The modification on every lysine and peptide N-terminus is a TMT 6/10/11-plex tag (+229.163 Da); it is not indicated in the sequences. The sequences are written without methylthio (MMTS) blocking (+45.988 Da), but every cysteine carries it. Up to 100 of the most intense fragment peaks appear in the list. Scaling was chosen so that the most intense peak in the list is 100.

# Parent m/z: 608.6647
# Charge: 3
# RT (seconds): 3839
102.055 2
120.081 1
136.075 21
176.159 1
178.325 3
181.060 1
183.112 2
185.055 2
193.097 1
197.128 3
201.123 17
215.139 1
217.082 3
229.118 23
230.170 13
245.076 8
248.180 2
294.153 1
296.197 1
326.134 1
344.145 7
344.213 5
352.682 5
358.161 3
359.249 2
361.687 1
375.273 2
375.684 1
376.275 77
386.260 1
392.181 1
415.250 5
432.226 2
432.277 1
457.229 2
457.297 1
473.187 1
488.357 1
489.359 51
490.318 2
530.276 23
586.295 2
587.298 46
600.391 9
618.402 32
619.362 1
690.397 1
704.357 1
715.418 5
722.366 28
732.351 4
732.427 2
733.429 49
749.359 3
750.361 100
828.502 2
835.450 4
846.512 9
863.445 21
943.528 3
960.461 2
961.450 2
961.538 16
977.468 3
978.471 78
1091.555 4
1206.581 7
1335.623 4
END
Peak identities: b5 at 750.361, b7 at 978.471, y1 at 376.275, y2 at 489.359, y4 at 733.429, b4 at 587.298, y3 at 618.402, a5 at 722.366, b3 at 530.276, internal ID at 229.118, Y immonium at 136.075, b6 at 863.445, internal ID-CO at 201.123, y6 at 961.538, whole tag at 230.170, y5 at 846.512, y3-H2O at 600.391, internal DE at 245.076, b9 at 1206.581, internal DLD at 344.145, b2 at 415.250, y4-H2O at 715.418, b1 at 344.213, b10 at 1335.623, a6 at 835.450, b5-H2O at 732.351, b8 at 1091.555, internal DE-CO at 217.082, internal LDE at 358.161, y6-H2O at 943.528, E immonium at 102.055, internal IDLD at 457.229, y5-H2O at 828.502, y1-NH3 at 359.249, b7-NH3 at 961.450, b7-H2O at 960.461, internal YID at 392.181, internal DLDE at 473.187
Matches:
* NADGYIDLDELK | near certain
Modified residues: only the fixed ones | Matched intensity: 93% | Bond coverage: 11 of 11 | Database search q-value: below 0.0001 | Neutral mass: 1822.972 Da

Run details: The sample was prepared from Mus musculus. Conditions of this sample: strain: C57BL/6J; material: quadriceps muscle; extract: TiO2 phosphopeptide enrichment (acetyl-lysine flow-through); sex: female; mixed groups: young, aged, aged + Corylin, pooled reference. For digestion, trypsin was used. Run on Orbitrap Fusion Lumos.